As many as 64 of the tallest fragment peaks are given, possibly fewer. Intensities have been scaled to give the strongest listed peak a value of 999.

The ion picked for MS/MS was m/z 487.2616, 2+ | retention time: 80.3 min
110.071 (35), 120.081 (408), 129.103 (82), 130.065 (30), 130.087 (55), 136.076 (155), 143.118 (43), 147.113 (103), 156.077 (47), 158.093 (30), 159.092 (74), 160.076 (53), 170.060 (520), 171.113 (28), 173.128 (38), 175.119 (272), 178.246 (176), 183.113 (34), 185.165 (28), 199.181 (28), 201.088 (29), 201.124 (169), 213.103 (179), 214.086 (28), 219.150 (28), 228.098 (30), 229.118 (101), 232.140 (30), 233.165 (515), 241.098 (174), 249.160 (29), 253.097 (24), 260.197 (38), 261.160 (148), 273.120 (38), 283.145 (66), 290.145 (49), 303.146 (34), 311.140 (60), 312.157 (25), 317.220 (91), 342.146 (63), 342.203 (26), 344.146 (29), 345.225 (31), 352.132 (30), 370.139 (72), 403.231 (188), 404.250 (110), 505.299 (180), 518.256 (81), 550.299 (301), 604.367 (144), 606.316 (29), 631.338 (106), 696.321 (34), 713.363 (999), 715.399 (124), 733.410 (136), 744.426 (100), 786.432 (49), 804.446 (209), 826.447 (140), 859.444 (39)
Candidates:
1. FLYFIDR (0.99)
Formula: C49H68N10O11; Calculated mass: 972.5069 Da; Error: +1.8 ppm; Protein's organism: Moorella thermoacetica; Cleavage: one end was not made by the enzyme
What each peak is: y1 175.119 | y2 290.145 | y3 403.231 | y4 550.299 | y5 713.363 | y6 826.447 | b2 261.160 | y1-NH3 158.093 | y2-NH3 273.120 | a2 233.165 | int ID-CO 201.124 | int ID 229.118 | int YF-CO 283.145 | int YF 311.140 | F immonium 120.081 | Y immonium 136.076

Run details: The sample under study is from Moorella thermoacetica ATCC 39073. Sample details: strain: ATCC 39073. Digestion of the proteins employed trypsin. Run on Orbitrap Fusion Lumos, fragmented with HCD.